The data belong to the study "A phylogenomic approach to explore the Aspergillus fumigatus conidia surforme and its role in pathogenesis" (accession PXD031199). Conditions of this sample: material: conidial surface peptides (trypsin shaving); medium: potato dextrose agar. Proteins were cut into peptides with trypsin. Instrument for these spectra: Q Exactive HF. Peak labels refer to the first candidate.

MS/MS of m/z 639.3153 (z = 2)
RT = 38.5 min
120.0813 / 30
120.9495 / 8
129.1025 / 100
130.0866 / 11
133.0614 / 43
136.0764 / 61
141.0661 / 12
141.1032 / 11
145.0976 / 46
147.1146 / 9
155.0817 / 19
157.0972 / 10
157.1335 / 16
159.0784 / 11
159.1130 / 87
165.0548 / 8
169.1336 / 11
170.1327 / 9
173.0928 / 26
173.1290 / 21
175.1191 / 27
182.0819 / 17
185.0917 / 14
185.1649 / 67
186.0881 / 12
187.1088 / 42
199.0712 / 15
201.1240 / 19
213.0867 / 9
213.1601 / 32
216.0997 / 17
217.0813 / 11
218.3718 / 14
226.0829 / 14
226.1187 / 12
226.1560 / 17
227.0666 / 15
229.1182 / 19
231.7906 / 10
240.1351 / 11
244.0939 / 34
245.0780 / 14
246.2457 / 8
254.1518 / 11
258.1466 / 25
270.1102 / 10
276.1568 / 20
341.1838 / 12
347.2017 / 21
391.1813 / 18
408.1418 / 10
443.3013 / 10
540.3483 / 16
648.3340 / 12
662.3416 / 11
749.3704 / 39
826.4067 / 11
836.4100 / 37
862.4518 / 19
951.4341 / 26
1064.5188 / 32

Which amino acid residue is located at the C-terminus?
That is lysine (K).

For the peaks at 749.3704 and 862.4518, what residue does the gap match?
Observed 113.0814, residue mass 113.0841, matched to leucine or isoleucine (L/I).

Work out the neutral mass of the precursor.
1276.616 Da [(m/z − 1.00728) × 2].

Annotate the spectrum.
m/z 129.10: y1-H2O+
m/z 130.09: y1-NH3+
m/z 145.10: a2+
m/z 147.11: y1+
m/z 155.08: b2-H2O+
m/z 173.09: b2+
m/z 258.15: y2-H2O+
m/z 270.11: b3-NH3+
m/z 276.16: y2+
m/z 391.18: y3+
m/z 662.34: y6+
m/z 749.37: y7+
m/z 862.45: y8+

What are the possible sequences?
TANELSSALDEK
Est. probability: 0.99
Competing matches: none

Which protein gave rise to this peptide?
Glutaminase GtaA (IFM46972_02051, A0A8H3NDF8, Aspergillus udagawae), residues 320 to 331 (other genes whose proteins hold it: 3).

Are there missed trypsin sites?
Zero.

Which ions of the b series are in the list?
b2.